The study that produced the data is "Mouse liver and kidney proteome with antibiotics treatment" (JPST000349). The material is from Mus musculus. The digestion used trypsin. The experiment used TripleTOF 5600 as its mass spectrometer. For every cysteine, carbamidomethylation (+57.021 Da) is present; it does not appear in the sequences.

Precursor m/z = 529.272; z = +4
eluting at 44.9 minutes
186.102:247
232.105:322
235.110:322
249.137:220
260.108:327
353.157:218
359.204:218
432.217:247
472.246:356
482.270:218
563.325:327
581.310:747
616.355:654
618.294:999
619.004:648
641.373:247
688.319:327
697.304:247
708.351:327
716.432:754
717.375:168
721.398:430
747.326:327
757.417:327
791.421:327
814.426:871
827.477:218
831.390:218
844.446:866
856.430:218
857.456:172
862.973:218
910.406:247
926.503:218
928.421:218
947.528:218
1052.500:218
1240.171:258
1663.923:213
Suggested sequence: CVLPGLVDAHTHPVWAGER 0.90
Mods: only the fixed ones
Elemental formula: C94H144N28O26S
Explained intensity: 24%
Bond coverage: 6 of 18
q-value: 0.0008
Order not fixed by the main ion series: C1-V2, L3-V7, D8-H12, A16-R19
Peak assignments:
186.102:247 = ?
232.105:322 = ?
235.110:322 = ?
249.137:220 = ?
260.108:327 = b2
353.157:218 = ?
359.204:218 = ?
432.217:247 = y4
472.246:356 = ?
482.270:218 = ?
563.325:327 = ?
581.310:747 = ?
616.355:654 = ?
618.294:999 = y5
619.004:648 = ?
641.373:247 = ?
688.319:327 = y12^2
697.304:247 = ?
708.351:327 = ?
716.432:754 = ?
717.375:168 = y6
721.398:430 = b7-H2O
747.326:327 = ?
757.417:327 = ?
791.421:327 = ?
814.426:871 = y7
827.477:218 = ?
831.390:218 = ?
844.446:866 = ?
856.430:218 = ?
857.456:172 = ?
862.973:218 = ?
910.406:247 = ?
926.503:218 = ?
928.421:218 = ?
947.528:218 = ?
1052.500:218 = ?
1240.171:258 = ?
1663.923:213 = ?